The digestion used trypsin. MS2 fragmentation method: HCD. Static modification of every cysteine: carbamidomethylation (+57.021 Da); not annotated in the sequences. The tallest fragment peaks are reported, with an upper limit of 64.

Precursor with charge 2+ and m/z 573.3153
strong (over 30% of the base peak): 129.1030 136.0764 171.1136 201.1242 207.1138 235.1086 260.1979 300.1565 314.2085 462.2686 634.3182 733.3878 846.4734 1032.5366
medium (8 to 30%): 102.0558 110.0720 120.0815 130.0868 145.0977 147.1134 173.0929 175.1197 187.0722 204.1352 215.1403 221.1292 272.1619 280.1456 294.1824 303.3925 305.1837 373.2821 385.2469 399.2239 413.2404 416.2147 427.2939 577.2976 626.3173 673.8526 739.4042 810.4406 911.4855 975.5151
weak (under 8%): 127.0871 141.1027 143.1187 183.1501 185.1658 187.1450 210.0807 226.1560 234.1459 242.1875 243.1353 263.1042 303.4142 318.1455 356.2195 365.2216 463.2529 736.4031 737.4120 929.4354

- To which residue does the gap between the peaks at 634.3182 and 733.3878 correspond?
  The difference is 99.0696, which corresponds to valine (V), residue mass 99.0684.

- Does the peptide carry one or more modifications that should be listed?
  No, none to report.

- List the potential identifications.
  IGEIVGDSTVR
Probability: 99%
Not ruled out: n/a

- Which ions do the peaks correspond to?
  102.0558 imm. E, 143.1187 a2, 171.1136 b2, 175.1197 y1, 272.1619 a3, 280.1456 y5-H2O^2, 300.1565 b3, 385.2469 a4, 399.2239 internal-GEIV, 413.2404 b4, 462.2686 y4, 577.2976 y5, 634.3182 y6, 733.3878 y7, 846.4734 y8, 975.5151 y9, 1032.5366 y10
Another precursor seems to contribute: YATALYSAASK [z=2] - 147.1134 y1, 234.1459 y2, 235.1086 b2, 305.1837 y3, 463.2529 y5, 626.3173 y6, 739.4042 y7, 810.4406 y8, 911.4855 y9